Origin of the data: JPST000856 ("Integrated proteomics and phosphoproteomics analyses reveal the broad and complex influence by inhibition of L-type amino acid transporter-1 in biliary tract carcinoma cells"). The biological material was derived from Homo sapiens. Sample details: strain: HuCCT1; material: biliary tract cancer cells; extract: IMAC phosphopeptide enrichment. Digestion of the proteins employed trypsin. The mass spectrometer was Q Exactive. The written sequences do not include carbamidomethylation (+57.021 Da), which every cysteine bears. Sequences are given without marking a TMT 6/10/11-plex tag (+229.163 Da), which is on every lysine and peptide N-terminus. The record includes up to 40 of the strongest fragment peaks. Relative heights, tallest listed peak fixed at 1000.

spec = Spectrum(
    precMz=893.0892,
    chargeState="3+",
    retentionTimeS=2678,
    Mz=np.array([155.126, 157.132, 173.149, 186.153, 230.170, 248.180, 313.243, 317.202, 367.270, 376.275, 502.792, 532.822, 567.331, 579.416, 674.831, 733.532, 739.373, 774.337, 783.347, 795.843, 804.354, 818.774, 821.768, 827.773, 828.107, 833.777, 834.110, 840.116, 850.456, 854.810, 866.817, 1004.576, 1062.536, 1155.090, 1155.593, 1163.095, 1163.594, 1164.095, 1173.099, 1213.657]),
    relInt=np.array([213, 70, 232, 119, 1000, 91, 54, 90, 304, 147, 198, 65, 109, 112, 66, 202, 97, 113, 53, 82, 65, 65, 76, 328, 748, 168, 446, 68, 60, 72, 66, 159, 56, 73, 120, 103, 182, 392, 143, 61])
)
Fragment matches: 230.17 [cleaved tag], 317.20 [b1], 367.27 [y2^2], 376.28 [y1], 502.79 [b6^2], 532.82 [y5^2], 567.33 [y6-H3PO4^2], 674.83 [b9-H3PO4^2], 733.53 [y2], 1004.58 [b6]
Potential peptides:
1) STGKGDS(+79.97)CDS(+79.97)SEDKK: 0.70
2) STGKGDS(+79.97)CDSS(+79.97)EDKK: 0.15
Too few site-determining ions to place the modification firmly.
Taxon: Homo sapiens | Precursor neutral mass: 2676.246 Da